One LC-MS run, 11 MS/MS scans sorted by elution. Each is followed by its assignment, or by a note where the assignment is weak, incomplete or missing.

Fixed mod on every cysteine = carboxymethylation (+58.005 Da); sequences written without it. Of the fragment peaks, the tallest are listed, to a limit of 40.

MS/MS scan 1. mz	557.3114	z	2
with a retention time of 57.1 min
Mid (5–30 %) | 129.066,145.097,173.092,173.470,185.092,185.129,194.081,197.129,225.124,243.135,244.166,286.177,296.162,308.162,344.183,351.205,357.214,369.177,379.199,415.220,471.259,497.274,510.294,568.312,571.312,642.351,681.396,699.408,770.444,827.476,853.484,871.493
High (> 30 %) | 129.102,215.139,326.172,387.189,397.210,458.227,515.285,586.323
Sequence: LEAVGTGIEPK [0.90]
Elemental formula: C49H84N12O17
Mass error: +0.5 ppm
Backbone bonds with an ion: 3 of 10
Source protein: Zinc finger protein 28 homolog (ZFP28, Q8NHY6)
Precursor neutral mass: 1112.608 Da
Residues the ladder does not order: L1-E2, A3-T6, G7-E9, P10-K11
Matched peaks: {"y1-H2O": 129.10, "a2": 215.14, "b2-H2O": 225.12, "b2": 243.14, "y2": 244.17, "a3": 286.18, "b3-H2O": 296.16, "internal GIEP": 397.21, "b6": 571.31, "y9-H2O": 853.48, "y9": 871.49}

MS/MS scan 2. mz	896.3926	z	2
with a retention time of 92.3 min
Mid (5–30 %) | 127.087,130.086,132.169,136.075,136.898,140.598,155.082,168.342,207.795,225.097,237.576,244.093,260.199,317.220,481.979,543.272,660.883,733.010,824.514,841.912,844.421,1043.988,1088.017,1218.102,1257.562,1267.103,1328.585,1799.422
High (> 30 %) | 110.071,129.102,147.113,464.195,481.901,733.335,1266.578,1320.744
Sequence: YYHAQCNFFQDGLK [0.90]
Elemental formula: C82H110N20O24S
Mass error: -0.9 ppm
Backbone bonds with an ion: 6 of 13
Source protein: Arf-GAP with SH3 domain, ANK repeat and PH domain-containing protein 1 (ASAP1, Q9ULH1)
Precursor neutral mass: 1790.771 Da
Residues the ladder does not order: Q5-D11
Matched peaks: {"imm H": 110.07, "y1-H2O": 129.10, "y1-NH3": 130.09, "imm Y": 136.08, "y1": 147.11, "internal QD": 244.09, "y2": 260.20, "y3": 317.22, "b3": 464.20, "y12^2": 733.34, "y10": 1257.56}

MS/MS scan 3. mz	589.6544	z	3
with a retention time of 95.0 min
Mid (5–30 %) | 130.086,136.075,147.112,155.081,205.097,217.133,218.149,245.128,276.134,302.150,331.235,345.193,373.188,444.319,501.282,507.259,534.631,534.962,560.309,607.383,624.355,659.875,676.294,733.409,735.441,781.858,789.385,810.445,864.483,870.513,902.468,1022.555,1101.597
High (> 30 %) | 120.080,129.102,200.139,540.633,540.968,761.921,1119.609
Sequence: FPGFAKPGTEQYLLAK [0.99]
Elemental formula: C85H127N19O22
Mass error: +0.6 ppm
Backbone bonds with an ion: 14 of 15
Source protein: Sorting nexin-9 (SNX9, Q9Y5X1)
Precursor neutral mass: 1765.941 Da
Residues the ladder does not order: G8-T9
Matched peaks: {"imm F": 120.08, "y1-H2O": 129.10, "y1-NH3": 130.09, "imm Y": 136.08, "y1": 147.11, "internal PG": 155.08, "y2-H2O": 200.14, "internal GF": 205.10, "a2": 217.13, "y2": 218.15, "b2": 245.13, "internal GFA": 276.13, "b3": 302.15, "y3": 331.24, "internal PGFA": 373.19, "y4": 444.32, "internal PGFAK": 501.28, "y15^3": 540.63, "y15^3 isotope": 540.97, "y10^2": 560.31, "y5": 607.38, "y11^2": 624.36, "y12^2": 659.88, "internal PGTEQY": 676.29, "y13^2": 733.41, "y6": 735.44, "y14^2": 761.92, "y15^2": 810.45, "y7": 864.48, "y9": 1022.56, "y10-H2O": 1101.60, "y10": 1119.61}

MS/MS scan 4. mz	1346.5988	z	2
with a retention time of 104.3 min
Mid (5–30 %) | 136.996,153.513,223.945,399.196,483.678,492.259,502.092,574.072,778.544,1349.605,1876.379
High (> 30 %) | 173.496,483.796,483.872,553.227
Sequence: SSSQYIESFWQSSQSQNFTAHDK [0.60]
Precursor neutral mass: 2691.183 Da
Matched peaks: {"y3": 399.20, "b5": 553.23, "y12": 1349.61}

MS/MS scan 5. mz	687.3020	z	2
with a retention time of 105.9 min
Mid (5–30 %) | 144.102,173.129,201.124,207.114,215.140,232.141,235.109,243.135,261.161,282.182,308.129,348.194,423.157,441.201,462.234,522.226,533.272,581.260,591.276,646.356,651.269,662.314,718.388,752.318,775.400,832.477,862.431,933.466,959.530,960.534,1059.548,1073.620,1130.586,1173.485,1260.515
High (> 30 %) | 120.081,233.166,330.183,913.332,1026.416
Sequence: LSFICTEVDCK [0.99]
Elemental formula: C58H92N12O22S2
Mass error: +0.3 ppm
Backbone bonds with an ion: 9 of 10
Source protein: Fermitin family homolog 2 (FERMT2, Q96AC1)
Precursor neutral mass: 1372.589 Da
Residues the ladder does not order: C10-K11
Matched peaks: {"imm F": 120.08, "a2": 173.13, "b2": 201.12, "internal SF-CO": 207.11, "internal FI-CO": 233.17, "internal SF": 235.11, "internal FI": 261.16, "y2": 308.13, "b3-H2O": 330.18, "b3": 348.19, "y3": 423.16, "y4": 522.23, "y5": 651.27, "y6": 752.32, "y7": 913.33, "y8": 1026.42, "y9": 1173.49, "y10": 1260.52}

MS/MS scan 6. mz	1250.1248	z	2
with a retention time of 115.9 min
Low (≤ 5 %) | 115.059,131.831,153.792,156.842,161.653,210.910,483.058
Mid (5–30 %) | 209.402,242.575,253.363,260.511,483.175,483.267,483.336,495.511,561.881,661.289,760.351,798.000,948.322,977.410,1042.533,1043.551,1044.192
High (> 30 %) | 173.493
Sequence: LAECVSVAPVTVETPPEPGATAFR [0.60]
Precursor neutral mass: 2498.235 Da
Matched peaks: {"b6": 661.29, "b7": 760.35, "y10": 1042.53}

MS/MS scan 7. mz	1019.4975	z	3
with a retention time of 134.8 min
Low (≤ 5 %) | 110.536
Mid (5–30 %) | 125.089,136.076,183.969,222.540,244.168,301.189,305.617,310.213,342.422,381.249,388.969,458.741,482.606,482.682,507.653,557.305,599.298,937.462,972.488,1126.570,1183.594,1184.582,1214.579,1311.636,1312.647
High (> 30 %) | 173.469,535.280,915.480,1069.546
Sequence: ELEQVCNPIISGLYQGAGGPGPGGFGAQGPK [0.90]
Elemental formula: C134H206N36O44S
Mass error: -0.1 ppm
Backbone bonds with an ion: 10 of 30
Source protein: Heat shock 70 kDa protein 1A (HSPA1A, P0DMV8)
Precursor neutral mass: 3055.471 Da
Residues the ladder does not order: E1-V5, C6-Q15, G16-A17, P22-F25, G26-Q28, P30-K31
Matched peaks: {"imm Y": 136.08, "y2": 244.17, "y3": 301.19, "y12^2": 535.28, "y6": 557.31, "b5": 599.30, "y10": 915.48, "y11": 972.49, "y12": 1069.55, "y13": 1126.57, "y14": 1183.59, "y16": 1311.64, "y16 isotope": 1312.65}

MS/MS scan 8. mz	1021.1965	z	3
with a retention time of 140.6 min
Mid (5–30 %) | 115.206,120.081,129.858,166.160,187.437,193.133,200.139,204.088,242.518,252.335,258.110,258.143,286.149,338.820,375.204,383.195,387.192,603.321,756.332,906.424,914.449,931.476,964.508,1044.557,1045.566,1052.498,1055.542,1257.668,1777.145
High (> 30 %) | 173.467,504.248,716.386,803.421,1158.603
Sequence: VFQEVSSFQGPLDATVVVNLQSPTLEEK [0.90]
Elemental formula: C137H217N33O46
Mass error: +0.7 ppm
Backbone bonds with an ion: 10 of 27
Source protein: Synaptojanin-2 (SYNJ2, O15056)
Precursor neutral mass: 3060.568 Da
Residues the ladder does not order: V1-Q3, S6-Q9, G10-V17, P23-K28
Matched peaks: {"imm F": 120.08, "internal QE": 258.11, "y2-H2O": 258.14, "b3": 375.20, "internal GPLD": 383.20, "y3-H2O": 387.19, "b4": 504.25, "b5": 603.32, "y6": 716.39, "y7": 803.42, "b8-H2O": 906.42, "y8-NH3": 914.45, "y8": 931.48, "y9": 1044.56, "y9 isotope": 1045.57, "b9": 1052.50, "y10": 1158.60, "y11": 1257.67}

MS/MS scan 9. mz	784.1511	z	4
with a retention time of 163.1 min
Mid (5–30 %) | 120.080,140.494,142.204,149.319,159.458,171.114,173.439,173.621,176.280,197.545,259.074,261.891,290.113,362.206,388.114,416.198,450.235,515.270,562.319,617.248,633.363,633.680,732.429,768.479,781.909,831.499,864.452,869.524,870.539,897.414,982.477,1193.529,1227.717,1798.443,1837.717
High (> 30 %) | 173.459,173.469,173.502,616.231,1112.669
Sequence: VAMNVYELSSAAGLPCEIDPALVVALSSQK [0.90]
Elemental formula: C137H225N33O46S2
Mass error: +1.0 ppm
Backbone bonds with an ion: 10 of 29
Source protein: Nck-associated protein 1 (NCKAP1, Q9Y2A7)
Precursor neutral mass: 3132.575 Da
Residues the ladder does not order: V1-A2, M3-N4, Y6-L14, P15-D19, P20-L22, L26-S27, S28-K30
Matched peaks: {"b2": 171.11, "y3": 362.21, "b4": 416.20, "b5": 515.27, "y5": 562.32, "internal PCEID": 616.23, "y6": 633.36, "y7": 732.43, "y8": 831.50, "y16^2": 864.45, "y11": 1112.67}

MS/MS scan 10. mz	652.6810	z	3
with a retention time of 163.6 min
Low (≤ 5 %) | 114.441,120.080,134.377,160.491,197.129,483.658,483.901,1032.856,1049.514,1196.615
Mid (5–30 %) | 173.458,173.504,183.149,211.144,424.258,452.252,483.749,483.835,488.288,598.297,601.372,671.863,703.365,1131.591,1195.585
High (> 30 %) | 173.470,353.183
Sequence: (pyro)-QLQVVPLFGDM(ox)QIELAR [0.90]
Elemental formula: C88H142N22O26S
Mass error: +1.3 ppm
Backbone bonds with an ion: 6 of 16
Precursor neutral mass: 1955.021 Da
Residues the ladder does not order: Q1-Q3, P6-L7, F8-Q12, E14-R17
Matched peaks: {"imm F": 120.08, "a2": 197.13, "b3": 353.18, "a4": 424.26, "b4": 452.25, "y4": 488.29, "y10^2": 598.30, "y5": 601.37, "y12^2": 703.37, "y10-CH4SO": 1131.59, "y10": 1195.59}

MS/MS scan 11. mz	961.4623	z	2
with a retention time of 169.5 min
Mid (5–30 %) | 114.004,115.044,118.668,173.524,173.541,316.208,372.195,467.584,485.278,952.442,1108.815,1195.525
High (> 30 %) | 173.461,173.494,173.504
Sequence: (pyro)-QFLLLENEIQEEYDR [0.90]
Elemental formula: C86H128N20O30
Mass error: -0.2 ppm
Backbone bonds with an ion: 4 of 14
Source protein: Limbin (EVC2, Q86UK5)
Precursor neutral mass: 1920.910 Da
Residues the ladder does not order: Q1-L3, L5-E6, N7-E8, I9-R15
Matched peaks: {"b3": 372.20, "b4": 485.28, "y7": 952.44, "y9": 1195.53}

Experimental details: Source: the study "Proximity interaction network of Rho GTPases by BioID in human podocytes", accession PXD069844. Sample source (organism): Homo sapiens. Doxycycline-induced BirA-Rho GTPase, 50 uM biotin 16 h, RIPA lysis, streptavidin pulldown, gel stacking band, trypsin digestion, nanoLC 3 h gradient, Orbitrap Fusion HCD, Mascot search. The sample: material: immortalized podocytes, streptavidin pulldown; treatment: BioID bait Rac1; genotype: nucleotide-free mutant. Enzyme used for proteolysis: trypsin. Which instrument? Orbitrap Fusion.